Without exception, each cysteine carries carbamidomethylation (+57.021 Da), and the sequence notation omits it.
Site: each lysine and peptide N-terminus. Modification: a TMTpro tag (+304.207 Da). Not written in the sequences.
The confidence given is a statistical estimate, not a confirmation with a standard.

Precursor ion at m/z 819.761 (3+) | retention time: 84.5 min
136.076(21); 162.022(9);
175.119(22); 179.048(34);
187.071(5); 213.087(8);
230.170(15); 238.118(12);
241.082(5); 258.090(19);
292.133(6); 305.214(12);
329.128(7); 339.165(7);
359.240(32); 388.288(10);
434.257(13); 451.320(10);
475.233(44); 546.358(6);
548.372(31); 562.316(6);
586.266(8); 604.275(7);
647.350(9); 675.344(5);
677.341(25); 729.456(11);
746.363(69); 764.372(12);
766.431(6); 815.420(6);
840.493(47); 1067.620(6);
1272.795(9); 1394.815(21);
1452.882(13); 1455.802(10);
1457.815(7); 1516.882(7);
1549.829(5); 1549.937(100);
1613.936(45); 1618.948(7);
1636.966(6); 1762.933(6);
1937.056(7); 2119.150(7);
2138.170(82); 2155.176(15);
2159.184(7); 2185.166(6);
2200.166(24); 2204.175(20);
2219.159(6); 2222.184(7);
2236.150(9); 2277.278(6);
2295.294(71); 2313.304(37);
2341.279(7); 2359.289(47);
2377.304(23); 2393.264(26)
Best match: EQDS(ph)PPM(ox)KPGVLDAIR, very strong, 99%
PTMs: phosphorylation on S4 and oxidation on M7
Chemical formula: C91[13C]14H176N23[15N]4O35PS
Share of listed intensity explained: 36%
Taxon: Rattus norvegicus
Neutral mass: 2456.261 Da
Stretches of unproven order: P6-M7, P9-D13, A14-I15
Labelled peaks: {"175.12": "y1", "305.21": "whole tag", "359.24": "y3", "434.26": "b1", "562.32": "b2", "675.34": "y15³⁺", "677.34": "b3", "746.36": "b4-H3PO4", "840.49": "y8", "1272.80": "y9", "1452.88": "y11-CH4SO", "1516.88": "y11", "1549.94": "y12-CH4SO", "1613.94": "y12", "1762.93": "y13-H2O", "2185.17": "b15-H3PO4", "2219.16": "b15-CH4SO"}

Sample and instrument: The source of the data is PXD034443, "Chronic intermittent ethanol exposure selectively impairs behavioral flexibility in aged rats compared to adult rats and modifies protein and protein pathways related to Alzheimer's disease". Biological source: Rattus norvegicus. Digestion enzyme: trypsin. Measured on Q Exactive HF.